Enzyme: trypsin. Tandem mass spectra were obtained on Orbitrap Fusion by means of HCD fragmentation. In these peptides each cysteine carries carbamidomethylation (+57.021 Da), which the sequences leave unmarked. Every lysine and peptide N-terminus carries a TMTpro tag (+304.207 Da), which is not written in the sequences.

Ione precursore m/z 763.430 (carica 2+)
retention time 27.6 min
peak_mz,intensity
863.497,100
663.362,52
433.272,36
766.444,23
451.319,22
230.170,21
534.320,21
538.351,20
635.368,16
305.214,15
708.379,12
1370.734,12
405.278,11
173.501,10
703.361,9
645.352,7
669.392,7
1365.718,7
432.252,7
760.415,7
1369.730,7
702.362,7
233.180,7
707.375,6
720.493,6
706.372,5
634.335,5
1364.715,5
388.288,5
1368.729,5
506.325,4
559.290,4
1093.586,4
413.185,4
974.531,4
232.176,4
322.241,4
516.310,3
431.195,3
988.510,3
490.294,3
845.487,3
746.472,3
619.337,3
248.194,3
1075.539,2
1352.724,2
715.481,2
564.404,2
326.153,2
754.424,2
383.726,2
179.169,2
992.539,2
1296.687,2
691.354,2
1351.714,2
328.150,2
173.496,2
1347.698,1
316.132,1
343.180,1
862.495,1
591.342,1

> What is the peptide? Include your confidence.
QTEPPMSK
Confidence: firm

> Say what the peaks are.
305.214 intact tag
316.132 internal PMS
326.153 internal PPM
328.150 internal TEP
383.726 y4^2+
405.278 a1
413.185 internal PPMS
432.252 y5^2+
433.272 b1
451.319 y1
506.325 a2
516.310 b2-H2O
534.320 b2
538.351 y2
635.368 a3
645.352 b3-H2O
663.362 b3
669.392 y3
754.424 precursor-H2O^2+
760.415 b4
766.444 y4
845.487 y5-H2O
863.497 y5
974.531 y6-H2O
988.510 b6
992.539 y6
1075.539 b7
1093.586 y7

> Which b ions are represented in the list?
b1, b2, b3, b4, b6 and b7.

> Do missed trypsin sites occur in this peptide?
No, none.

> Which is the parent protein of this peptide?
MAP7 domain-containing protein 2 (Map7d2, D4A4L4), residues 213 to 220.

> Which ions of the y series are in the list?
y1, y2, y3, y4, y5, y6 and y7.